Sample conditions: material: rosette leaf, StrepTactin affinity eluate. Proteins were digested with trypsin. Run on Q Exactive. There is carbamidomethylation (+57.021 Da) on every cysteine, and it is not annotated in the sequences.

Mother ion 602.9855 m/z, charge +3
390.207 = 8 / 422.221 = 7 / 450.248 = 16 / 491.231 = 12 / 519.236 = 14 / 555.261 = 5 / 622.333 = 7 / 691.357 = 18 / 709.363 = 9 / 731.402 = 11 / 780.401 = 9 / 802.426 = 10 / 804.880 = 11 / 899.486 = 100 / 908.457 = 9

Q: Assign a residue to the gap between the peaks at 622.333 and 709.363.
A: It works out to 87.030, which fits serine (S) (residue mass 87.032).

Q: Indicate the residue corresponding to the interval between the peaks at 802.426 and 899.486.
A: They sit 97.060 apart, and that matches proline (P) (residue mass 97.053).

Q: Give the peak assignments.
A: y_4 519.236 | y_6 731.402 | y_7 802.426 | y_8 899.486 | y_8++ 450.248 | b_4 422.221 | b_6 622.333 | b_7 709.363 | b_8 780.401 | b_9 908.457 | b_5-H2O 491.231 | b_7-H2O 691.357

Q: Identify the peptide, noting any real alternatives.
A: VHNASLSAQPALVENEK
Certainty: 99%
Alternative assignments: -

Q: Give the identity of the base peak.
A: The ion y_8 gives the peak at m/z 899.486; it corresponds to the last 8 residues (PALVENEK), charge 1+.

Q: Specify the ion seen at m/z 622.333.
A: m/z 622.333 is b_6: the first 6 residues (VHNASL), charge 1+.

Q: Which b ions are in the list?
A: b4, b6, b7, b8 and b9.

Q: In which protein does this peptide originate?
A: 26S proteasome non-ATPase regulatory subunit 13 homolog B (RPN9B, Q8GYA6), residues 259 to 275 (shared; other genes: 2).